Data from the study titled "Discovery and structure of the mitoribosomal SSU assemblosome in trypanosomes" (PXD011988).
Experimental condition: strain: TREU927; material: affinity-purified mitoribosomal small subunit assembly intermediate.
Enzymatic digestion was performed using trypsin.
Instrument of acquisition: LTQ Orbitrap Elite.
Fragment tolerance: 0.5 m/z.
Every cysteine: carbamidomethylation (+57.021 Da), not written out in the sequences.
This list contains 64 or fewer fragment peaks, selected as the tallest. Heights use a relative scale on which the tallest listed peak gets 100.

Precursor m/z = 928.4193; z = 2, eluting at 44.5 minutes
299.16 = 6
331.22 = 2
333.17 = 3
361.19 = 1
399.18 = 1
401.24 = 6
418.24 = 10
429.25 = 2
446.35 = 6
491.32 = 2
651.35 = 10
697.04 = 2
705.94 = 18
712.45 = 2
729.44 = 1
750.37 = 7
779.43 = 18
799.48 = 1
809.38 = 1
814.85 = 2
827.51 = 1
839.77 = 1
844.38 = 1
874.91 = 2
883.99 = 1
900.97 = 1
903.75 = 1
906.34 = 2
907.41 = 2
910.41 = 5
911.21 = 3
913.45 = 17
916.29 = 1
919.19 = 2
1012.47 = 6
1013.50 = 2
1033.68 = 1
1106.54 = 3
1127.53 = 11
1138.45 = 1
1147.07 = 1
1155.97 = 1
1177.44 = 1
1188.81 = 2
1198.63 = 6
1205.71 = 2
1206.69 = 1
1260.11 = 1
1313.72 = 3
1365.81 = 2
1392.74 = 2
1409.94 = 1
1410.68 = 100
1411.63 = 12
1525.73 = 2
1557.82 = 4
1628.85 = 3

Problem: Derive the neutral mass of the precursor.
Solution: Take the m/z, subtract 1.00728, multiply what remains by 2, and you get 1854.824 Da.

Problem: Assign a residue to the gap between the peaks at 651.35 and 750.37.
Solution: The peaks are 99.02 apart, matching valine (V) with residue mass 99.07.

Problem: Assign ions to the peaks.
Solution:
491.32: y4
651.35: y5 +C
750.37: y6 +V
913.45: y7 +Y
1012.47: y8 +V
1127.53: y9 +D
1198.63: y10 +A
1313.72: y11 +D
1410.68: y12 +P
705.94: y12++
1557.82: y13 +F
779.43: y13++
1628.85: y14 +A
299.16: b3 +LNA
446.35: b4 +F
1106.54: b10
1205.71: b11 +V
1525.73: b13 +CC
1392.74: y12-H2O
712.45: b7-NH3
418.24: a4
1013.50: y8 13C
1206.69: b11 13C
1411.63: y12 13C

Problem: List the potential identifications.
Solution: LNAFPDADVYVCCPSK
How sure: near certain

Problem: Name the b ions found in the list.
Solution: b3, b4, b10, b11 and b13.

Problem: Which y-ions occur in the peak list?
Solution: y4, y5, y6, y7, y8, y9, y10, y11, y12, y13 and y14.

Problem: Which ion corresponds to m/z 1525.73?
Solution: The ion observed at m/z 1525.73 is b13. It represents the first 13 residues (LNAFPDADVYVCC), charge 1+.

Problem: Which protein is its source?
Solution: Uncharacterized protein (TB927.1.3010, Q4GYS2), residues 345 to 360.